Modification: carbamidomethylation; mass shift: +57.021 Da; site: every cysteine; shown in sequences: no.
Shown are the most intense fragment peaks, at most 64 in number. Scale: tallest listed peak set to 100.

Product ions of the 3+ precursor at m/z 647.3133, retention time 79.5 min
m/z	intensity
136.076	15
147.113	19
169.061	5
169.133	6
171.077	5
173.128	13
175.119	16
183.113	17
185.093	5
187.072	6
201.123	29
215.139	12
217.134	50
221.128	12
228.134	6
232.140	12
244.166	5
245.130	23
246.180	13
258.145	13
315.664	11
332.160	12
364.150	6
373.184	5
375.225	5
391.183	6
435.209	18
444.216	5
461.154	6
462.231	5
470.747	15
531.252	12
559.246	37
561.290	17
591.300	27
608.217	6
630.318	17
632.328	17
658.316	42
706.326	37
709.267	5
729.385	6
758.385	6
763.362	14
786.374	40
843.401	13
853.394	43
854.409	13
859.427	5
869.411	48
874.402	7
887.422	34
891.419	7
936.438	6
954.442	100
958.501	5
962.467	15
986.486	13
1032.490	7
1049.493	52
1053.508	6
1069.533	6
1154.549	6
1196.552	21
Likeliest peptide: DTRGEVQTVTFDTDEVK - 99%
Mods: none; Formula: C81H130N22O33; Calculated mass: 1938.9171 Da; Mass error: +0.5 ppm; Share of listed intensity explained: 60%; Cleavages seen: 12 of 16; Protein match: Collagen alpha-1(XII) chain (Col12a1, Q60847); Measured neutral mass: 1938.918 Da; Residues the ladder does not order: D1-R3, G4-E5, T13-D14
Explained peaks: 147.113 (y1); 246.180 (y2); 375.225 (y3); 591.300 (y5); 706.326 (y6); 853.394 (y7); 954.442 (y8); 1053.508 (y9); 1154.549 (y10); 373.184 (b3); 559.246 (b5); 658.316 (b6); 786.374 (b7); 887.422 (b8); 444.216 (b8 2+); 986.486 (b9); 936.438 (y8-H2O); 869.411 (b8-H2O); 435.209 (b8-H2O 2+); 1069.533 (b10-H2O); 531.252 (a5); 630.318 (a6); 859.427 (a8); 958.501 (a9); 169.061 (int GE-H2O); 173.128 (int TV-CO); 183.113 (int TV-H2O); 187.072 (int GE); 201.123 (int TV); 228.134 (int VQ); 364.150 (int TFD); 461.154 (int DTDE)

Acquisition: Organism: Mus musculus. Conditions of this sample: material: inferior vena cava tissue; time: postoperative day 7. Proteins were digested with trypsin. Spectrometer: Q Exactive HF.